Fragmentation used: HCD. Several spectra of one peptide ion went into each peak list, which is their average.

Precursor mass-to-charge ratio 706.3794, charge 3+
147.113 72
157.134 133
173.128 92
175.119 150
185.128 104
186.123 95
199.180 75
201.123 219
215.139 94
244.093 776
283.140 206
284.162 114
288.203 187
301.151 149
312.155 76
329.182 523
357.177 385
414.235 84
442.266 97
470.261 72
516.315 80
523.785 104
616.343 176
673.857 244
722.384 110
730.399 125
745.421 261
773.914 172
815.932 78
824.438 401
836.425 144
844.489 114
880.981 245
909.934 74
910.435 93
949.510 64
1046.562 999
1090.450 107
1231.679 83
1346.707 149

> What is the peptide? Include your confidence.
AGDIITSLN(deam)GKPLNSFAELR (prob. 0.99)

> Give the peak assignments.
SL-CO internal 173.13 | y(1) 175.12 | GK internal 186.12 | SL internal 201.12 | IT internal 215.14 | b(3) 244.09 | y(2) 288.20 | N(deam)GK internal 301.15 | a(4) 329.18 | b(4) 357.18 | LN(deam)GK internal 414.24 | a(5) 442.27 | b(5) 470.26 | y(9) 2+ 523.79 | y(11) 2+ 616.34 | y(12) 2+ 673.86 | y(6) 722.38 | y(13) 2+ 730.40 | y(14) 2+ 773.91 | y(15)-NH3 2+ 815.93 | y(15) 2+ 824.44 | y(7) 836.43 | y(16) 2+ 880.98 | y(8) 949.51 | y(9) 1046.56 | y(11) 1231.68 | y(12) 1346.71